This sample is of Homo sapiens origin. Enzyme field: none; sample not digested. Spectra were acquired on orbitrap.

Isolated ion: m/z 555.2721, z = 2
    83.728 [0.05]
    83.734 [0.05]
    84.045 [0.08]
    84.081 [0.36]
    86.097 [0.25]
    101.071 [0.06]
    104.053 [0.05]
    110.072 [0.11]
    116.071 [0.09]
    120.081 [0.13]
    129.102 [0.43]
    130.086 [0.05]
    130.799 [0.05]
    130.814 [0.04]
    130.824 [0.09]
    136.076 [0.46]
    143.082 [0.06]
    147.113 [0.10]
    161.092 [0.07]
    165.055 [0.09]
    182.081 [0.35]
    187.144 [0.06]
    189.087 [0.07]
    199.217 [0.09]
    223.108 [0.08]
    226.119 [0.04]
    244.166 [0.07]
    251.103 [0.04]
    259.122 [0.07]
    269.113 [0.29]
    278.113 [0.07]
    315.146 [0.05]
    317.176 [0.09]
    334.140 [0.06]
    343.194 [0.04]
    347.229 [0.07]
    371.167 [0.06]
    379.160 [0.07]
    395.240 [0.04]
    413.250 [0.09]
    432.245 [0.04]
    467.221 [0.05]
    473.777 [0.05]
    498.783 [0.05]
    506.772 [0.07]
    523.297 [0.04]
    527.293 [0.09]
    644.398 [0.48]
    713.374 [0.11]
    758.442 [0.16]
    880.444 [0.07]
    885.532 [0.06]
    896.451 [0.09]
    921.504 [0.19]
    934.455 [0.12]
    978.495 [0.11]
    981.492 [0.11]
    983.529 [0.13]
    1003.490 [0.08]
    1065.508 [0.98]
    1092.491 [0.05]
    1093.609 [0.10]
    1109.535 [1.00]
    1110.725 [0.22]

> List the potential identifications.
ANKVNWQSY
Reliability: high, 99%

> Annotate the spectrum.
84.045 -> imm Q-NH3; 84.081 -> imm K-NH3; 101.071 -> imm Q; 136.076 -> imm Y; 182.081 -> y1+; 251.103 -> y2-H2O+; 269.113 -> y2+; 379.160 -> y3-H2O+; 395.240 -> b4-H2O+; 413.250 -> b4+; 527.293 -> b5+; 713.374 -> b6+; 1109.535 -> prec+

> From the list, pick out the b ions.
b4, b5 and b6.

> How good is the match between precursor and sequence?
Error -0.5 ppm vs. calculated m/z 555.2724.

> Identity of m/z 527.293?
Peak at m/z 527.293, assigned b5+: the first 5 residues (ANKVN), charge 1+.